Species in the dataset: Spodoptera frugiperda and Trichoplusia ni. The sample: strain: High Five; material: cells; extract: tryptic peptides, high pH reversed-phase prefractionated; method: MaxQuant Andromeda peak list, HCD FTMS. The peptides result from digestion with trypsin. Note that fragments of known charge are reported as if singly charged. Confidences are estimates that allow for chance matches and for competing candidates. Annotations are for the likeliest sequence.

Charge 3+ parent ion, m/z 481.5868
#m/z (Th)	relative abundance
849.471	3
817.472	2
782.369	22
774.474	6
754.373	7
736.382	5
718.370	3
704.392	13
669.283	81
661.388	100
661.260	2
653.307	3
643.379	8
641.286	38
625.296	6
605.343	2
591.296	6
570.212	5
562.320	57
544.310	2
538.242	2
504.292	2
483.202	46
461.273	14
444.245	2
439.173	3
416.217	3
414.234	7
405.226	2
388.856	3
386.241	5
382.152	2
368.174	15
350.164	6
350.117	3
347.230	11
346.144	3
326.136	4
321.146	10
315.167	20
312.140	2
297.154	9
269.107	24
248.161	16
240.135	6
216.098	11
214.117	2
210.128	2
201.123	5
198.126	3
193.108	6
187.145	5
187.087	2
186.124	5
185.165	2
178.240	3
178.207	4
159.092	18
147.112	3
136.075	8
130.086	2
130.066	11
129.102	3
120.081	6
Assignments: 147.112 [y(1)+ +K], 248.161 [y(2)+ +T], 347.230 [y(3)+ +V], 461.273 [y(4)+ +N], 562.320 [y(5)+ +T], 661.388 [y(6)+ +V], 774.474 [y(7)+ +I], 269.107 [b(2)+ +HM], 368.174 [b(3)+ +V], 483.202 [b(4)+ +D], 669.283 [b(5)+ +W], 782.369 [b(6)+ +I], 129.102 [y(1)-H2O+], 130.086 [y(1)-NH3+], 444.245 [y(4)-NH3+], 544.310 [y(5)-H2O+], 643.379 [y(6)-H2O+], 350.164 [b(3)-H2O+], 326.136 [b(5)-H2O++], 641.286 [a(5)+], 754.373 [a(6)+], 186.124 [int NV-CO], 201.123 [int VT], 214.117 [int NV], 216.098 [int TN], 297.154 [int VTN-H2O], 315.167 [int VTN], 346.144 [int MVD], 414.234 [int VTNV], 416.217 [int TNVT], 159.092 [imm W]
Proposed peptide: HMVDWIVTNVTK, probability 99%
Molecular formula: C65H103N17O18S | Calculated monoisotopic mass: 1441.7388 Da | Mass error: -0.1 ppm | Share of listed intensity explained: 79% | Bonds covered: 10 of 11 | Taxon: Trichoplusia ni | Observed mass: 1441.739 Da